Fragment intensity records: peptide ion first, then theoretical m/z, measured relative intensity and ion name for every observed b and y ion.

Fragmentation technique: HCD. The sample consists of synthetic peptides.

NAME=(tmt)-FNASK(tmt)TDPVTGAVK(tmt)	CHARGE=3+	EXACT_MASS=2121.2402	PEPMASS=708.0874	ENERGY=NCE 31
#ProductMz height annotation
376.276 47 y(1)
603.403 47 y(4)
611.845 1000 b(7)(2+)
704.450 47 y(5)
709.906 70 b(9)(2+)
873.512 23 y(13)(2+)
873.993 23 b(13)(2+)
900.572 442 y(7)
$$$$

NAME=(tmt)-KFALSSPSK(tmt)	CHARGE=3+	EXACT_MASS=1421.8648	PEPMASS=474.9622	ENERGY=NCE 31
#ProductMz height annotation
280.684 470 y(3)(2+)
288.689 30 b(3)(2+)
324.200 90 y(4)(2+)
376.276 550 y(1)
388.747 40 b(5)(2+)
424.258 80 y(6)(2+)
432.263 40 b(6)(2+)
463.308 350 y(2)
505.334 220 b(2)
560.361 1000 y(3)
576.371 660 b(3)
647.393 170 y(4)
689.455 150 b(4)
734.425 200 y(5)
776.487 110 b(5)
847.509 20 y(6)
863.519 80 b(6)
$$$$

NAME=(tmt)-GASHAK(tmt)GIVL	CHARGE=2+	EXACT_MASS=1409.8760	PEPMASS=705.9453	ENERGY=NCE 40
#ProductMz height annotation
231.170 80 y(2)
287.192 180 b(1)
358.229 270 b(2)
445.261 280 b(3)
505.811 290 b(6)(2+)
534.322 1000 b(7)(2+)
582.320 400 b(4)
590.864 680 b(8)(2+)
640.398 230 b(9)(2+)
653.357 330 b(5)
758.534 300 y(5)
829.571 180 y(6)
966.630 100 y(7)
$$$$

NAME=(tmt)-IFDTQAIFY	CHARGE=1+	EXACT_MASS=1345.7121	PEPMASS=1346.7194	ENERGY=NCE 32
#ProductMz height annotation
343.254 190 b(1)
490.323 110 b(2)
605.350 540 b(3)
706.397 190 b(4)
834.456 620 b(5)
905.493 1000 b(6)
1018.577 540 b(7)
1165.646 150 b(8)
$$$$

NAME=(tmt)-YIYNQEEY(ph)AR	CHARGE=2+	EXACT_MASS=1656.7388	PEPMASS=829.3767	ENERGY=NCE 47
#ProductMz height annotation
175.119 670 y(1)
246.156 120 y(2)
393.234 1000 b(1)
438.168 20 y(6)(2+)
489.186 120 y(3)
506.318 510 b(2)
618.228 80 y(4)
669.381 240 b(3)
783.424 160 b(4)
911.482 60 b(5)
989.372 20 y(7)
1040.525 20 b(6)
1169.568 20 b(7)
$$$$

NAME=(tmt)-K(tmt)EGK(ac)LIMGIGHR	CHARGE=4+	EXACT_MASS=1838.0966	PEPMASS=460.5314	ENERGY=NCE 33
#ProductMz height annotation
175.119 80 y(1)
185.103 20 y(3)(2+)
241.645 10 y(4)(2+)
270.156 20 y(5)(2+)
312.178 20 y(2)
315.204 50 b(4)(3+)
335.676 40 y(6)(2+)
358.739 20 b(2)(2+)
369.199 190 y(3)
387.250 20 b(3)(2+)
472.302 960 b(4)(2+)
482.283 60 y(4)
528.845 1000 b(5)(2+)
539.305 480 y(5)
585.387 320 b(6)(2+)
650.907 30 b(7)(2+)
670.345 310 y(6)
679.418 70 b(8)(2+)
783.429 30 y(7)
$$$$

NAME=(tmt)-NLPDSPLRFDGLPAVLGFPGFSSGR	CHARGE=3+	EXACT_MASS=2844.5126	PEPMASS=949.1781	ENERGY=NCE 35
#ProductMz height annotation
175.119 100 y(1)
232.140 20 y(2)
319.172 30 y(3)
344.213 520 b(1)
354.177 50 y(7)(2+)
406.204 50 y(4)
457.297 470 b(2)
553.273 20 y(5)
554.350 10 b(3)
561.827 90 b(8)(2+)
610.294 50 y(6)
635.361 20 b(9)(2+)
646.343 30 y(13)(2+)
669.377 800 b(4)
692.875 730 b(10)(2+)
707.347 400 y(7)
721.385 120 b(11)(2+)
756.409 170 b(5)
777.927 220 b(12)(2+)
826.454 60 b(13)(2+)
853.462 30 b(6)
854.416 80 y(8)
861.972 310 b(14)(2+)
911.437 420 y(9)
940.494 30 y(18)(2+)
966.546 60 b(7)
968.049 100 b(16)(2+)
996.559 210 b(17)(2+)
1024.521 290 y(10)
1045.563 60 y(20)(2+)
1070.094 100 b(18)(2+)
1089.079 1000 y(21)(2+)
1123.589 110 y(11)
1146.592 30 y(22)(2+)
1194.627 80 y(12)
1195.119 390 y(23)(2+)
1251.661 110 y(24)(2+)
1291.679 470 y(13)
1336.208 70 b(24)(2+)
1384.742 20 b(10)
1404.763 30 y(14)
1441.764 20 b(11)
1461.785 440 y(15)
1554.848 50 b(12)
1576.812 30 y(16)
1723.880 40 y(17)
$$$$

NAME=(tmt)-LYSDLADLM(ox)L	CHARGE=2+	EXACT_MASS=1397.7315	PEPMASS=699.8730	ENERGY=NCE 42
#ProductMz height annotation
132.102 10 y(1)
279.137 180 y(2)
343.254 270 b(1)
506.318 160 b(2)
593.350 80 b(3)
708.377 1000 b(4)
821.461 300 b(5)
892.498 100 b(6)
1007.525 730 b(7)
1120.609 30 b(8)
$$$$

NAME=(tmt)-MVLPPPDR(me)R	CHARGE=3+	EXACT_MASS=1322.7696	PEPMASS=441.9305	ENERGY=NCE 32
#ProductMz height annotation
173.121 400 y(2)(2+)
175.119 170 y(1)
279.161 30 y(4)(2+)
327.688 110 y(5)(2+)
345.236 80 y(2)
361.211 150 b(1)
376.214 310 y(6)(2+)
432.756 30 y(7)(2+)
460.279 660 b(2)
482.290 20 y(8)(2+)
557.315 150 y(4)
573.363 1000 b(3)
654.368 140 y(5)
751.421 90 y(6)
979.548 40 b(7)
$$$$

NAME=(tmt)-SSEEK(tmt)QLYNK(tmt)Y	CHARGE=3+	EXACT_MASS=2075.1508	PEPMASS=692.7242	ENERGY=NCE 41
#ProductMz height annotation
182.081 60 y(1)
317.202 430 b(1)
404.234 220 b(2)
510.292 510 b(5)(2+)
533.277 600 b(3)
539.339 590 y(2)
574.322 1000 b(6)(2+)
630.864 520 b(7)(2+)
653.382 840 y(3)
662.319 790 b(4)
707.927 160 y(7)(2+)
712.395 230 b(8)(2+)
769.417 320 b(9)(2+)
772.448 70 y(8)(2+)
816.445 760 y(4)
880.485 260 y(10)(2+)
929.529 450 y(5)
1019.577 150 b(5)
1057.588 290 y(6)
1147.636 200 b(6)
1260.720 130 b(7)
$$$$

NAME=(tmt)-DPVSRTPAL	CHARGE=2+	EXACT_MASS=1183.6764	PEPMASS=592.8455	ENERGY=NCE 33
#ProductMz height annotation
132.102 10 y(1)
203.139 10 y(2)
300.192 200 y(3)
345.197 1000 b(1)
392.729 170 b(5)(2+)
401.239 50 y(4)
420.751 40 y(8)(2+)
442.250 20 b(2)
443.253 160 b(6)(2+)
527.298 110 b(8)(2+)
541.318 120 b(3)
557.341 10 y(5)
628.350 40 b(4)
644.373 30 y(6)
743.441 20 y(7)
840.494 790 y(8)
$$$$

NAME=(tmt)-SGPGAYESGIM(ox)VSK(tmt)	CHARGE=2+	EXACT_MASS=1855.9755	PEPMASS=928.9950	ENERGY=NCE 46
#ProductMz height annotation
317.202 990 b(1)
374.224 800 b(2)
376.276 710 y(1)
463.308 730 y(2)
471.276 180 b(3)
528.298 850 b(4)
562.376 260 y(3)
599.335 1000 b(5)
762.398 480 b(6)
891.441 370 b(7)
978.473 230 b(8)
1035.495 400 b(9)
1148.578 130 b(10)
$$$$

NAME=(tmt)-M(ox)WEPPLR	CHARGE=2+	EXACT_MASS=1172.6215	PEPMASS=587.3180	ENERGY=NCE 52
#ProductMz height annotation
175.119 1000 y(1)
288.203 50 y(2)
377.206 110 b(1)
385.256 160 y(3)
482.309 950 y(4)
563.285 60 b(2)
611.351 20 y(5)
692.328 30 b(3)
797.430 30 y(6)
$$$$